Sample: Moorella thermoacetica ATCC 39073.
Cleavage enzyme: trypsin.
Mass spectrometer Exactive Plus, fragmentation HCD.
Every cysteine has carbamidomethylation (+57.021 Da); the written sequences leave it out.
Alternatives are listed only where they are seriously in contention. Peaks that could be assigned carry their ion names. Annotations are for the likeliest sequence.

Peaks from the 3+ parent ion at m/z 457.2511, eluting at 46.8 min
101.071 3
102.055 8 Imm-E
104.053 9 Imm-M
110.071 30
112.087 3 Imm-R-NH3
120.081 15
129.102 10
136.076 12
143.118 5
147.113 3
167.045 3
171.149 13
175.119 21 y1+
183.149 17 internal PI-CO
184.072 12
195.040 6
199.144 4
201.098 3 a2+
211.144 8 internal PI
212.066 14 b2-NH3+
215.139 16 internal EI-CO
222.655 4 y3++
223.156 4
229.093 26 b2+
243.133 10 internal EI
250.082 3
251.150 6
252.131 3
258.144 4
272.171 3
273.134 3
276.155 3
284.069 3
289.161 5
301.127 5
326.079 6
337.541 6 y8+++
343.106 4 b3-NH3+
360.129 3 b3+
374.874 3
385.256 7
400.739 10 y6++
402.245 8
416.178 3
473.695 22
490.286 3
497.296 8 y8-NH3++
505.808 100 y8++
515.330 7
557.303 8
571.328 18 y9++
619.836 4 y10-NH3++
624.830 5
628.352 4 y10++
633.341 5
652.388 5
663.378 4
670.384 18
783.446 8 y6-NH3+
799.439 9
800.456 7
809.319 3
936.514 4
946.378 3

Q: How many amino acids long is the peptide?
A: 11 residues.

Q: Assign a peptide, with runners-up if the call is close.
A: NNMPILNEIRR
How sure: firm